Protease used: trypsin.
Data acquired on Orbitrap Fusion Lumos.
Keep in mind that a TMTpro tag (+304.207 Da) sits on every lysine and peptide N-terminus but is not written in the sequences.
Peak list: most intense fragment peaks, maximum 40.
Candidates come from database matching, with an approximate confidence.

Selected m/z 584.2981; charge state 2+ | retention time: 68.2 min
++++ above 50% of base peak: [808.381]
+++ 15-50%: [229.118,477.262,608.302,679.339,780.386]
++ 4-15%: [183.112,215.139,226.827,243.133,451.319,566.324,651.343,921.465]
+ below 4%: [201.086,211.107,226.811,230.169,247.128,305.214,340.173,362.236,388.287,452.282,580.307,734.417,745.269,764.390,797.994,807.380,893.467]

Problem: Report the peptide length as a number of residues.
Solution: Length: 8 residues.

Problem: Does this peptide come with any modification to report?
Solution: No, nothing to report.

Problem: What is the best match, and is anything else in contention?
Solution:
1. GDMAEIEV - very strong, 99%

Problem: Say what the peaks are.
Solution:
201.09,int AE
215.14,int EI-28
229.12,y(2)-18
243.13,int EI
247.13,y(2)
305.21,tag ion
362.24,b(1)
477.26,b(2)
580.31,a(3)
608.30,b(3)
651.34,a(4)
679.34,b(4)
780.39,a(5)
808.38,b(5)
893.47,a(6)
921.47,b(6)

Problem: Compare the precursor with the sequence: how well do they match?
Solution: From the calculated m/z, 584.2980, an error of +0.2 ppm follows.

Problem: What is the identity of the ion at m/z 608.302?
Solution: The ion observed at m/z 608.302 is b(3). It represents the first 3 residues (GDM), charge 1+.